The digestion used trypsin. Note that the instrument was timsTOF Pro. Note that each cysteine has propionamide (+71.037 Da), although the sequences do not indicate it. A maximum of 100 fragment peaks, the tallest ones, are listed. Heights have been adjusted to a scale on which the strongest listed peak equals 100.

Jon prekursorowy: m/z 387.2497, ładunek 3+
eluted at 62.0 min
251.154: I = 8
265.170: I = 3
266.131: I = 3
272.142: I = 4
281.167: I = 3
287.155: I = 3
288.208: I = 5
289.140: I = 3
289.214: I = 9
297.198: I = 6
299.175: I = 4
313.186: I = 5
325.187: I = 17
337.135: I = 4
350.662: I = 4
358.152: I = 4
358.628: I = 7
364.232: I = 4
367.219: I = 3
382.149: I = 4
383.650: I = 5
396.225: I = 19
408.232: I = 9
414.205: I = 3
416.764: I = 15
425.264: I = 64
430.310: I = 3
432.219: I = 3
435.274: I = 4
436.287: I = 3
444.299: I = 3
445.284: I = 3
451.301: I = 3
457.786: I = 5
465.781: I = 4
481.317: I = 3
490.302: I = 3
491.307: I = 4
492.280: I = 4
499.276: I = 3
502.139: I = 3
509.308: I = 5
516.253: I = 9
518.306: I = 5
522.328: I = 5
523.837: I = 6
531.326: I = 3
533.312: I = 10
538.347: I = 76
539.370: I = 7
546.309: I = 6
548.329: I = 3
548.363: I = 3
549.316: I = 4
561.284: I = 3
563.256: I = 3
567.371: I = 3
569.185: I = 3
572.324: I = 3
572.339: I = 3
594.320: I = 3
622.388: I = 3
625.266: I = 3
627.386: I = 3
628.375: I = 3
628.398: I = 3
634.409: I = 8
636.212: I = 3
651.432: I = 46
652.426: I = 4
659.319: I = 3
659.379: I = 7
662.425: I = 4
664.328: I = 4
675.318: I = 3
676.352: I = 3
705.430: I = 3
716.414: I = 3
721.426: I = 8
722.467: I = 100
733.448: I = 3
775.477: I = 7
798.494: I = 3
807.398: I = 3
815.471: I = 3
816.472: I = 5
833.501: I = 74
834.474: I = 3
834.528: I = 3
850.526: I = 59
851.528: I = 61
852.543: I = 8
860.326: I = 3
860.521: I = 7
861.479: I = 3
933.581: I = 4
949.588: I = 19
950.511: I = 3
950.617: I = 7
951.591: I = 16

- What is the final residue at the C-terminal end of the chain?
  R = arginine.

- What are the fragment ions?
  y2 288.21; QAL internal 313.19; PVQ internal 325.19; LLH internal 364.23; PVQA internal 396.23; y3-17 408.23; y3 425.26; ALLH internal 435.27; a5 481.32; b5-18 491.31; b5-17 492.28; b5 509.31; y9^2 523.84; y4 538.35; b6 622.39; y5-17 634.41; y5 651.43; y6-17 705.43; y6 722.47; y7-17 833.50; y7 850.53; y7 iso1 851.53; y8 949.59

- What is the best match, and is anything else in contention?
  IPVQALLHLR
P(correct): 0.99
Other possibilities: n/a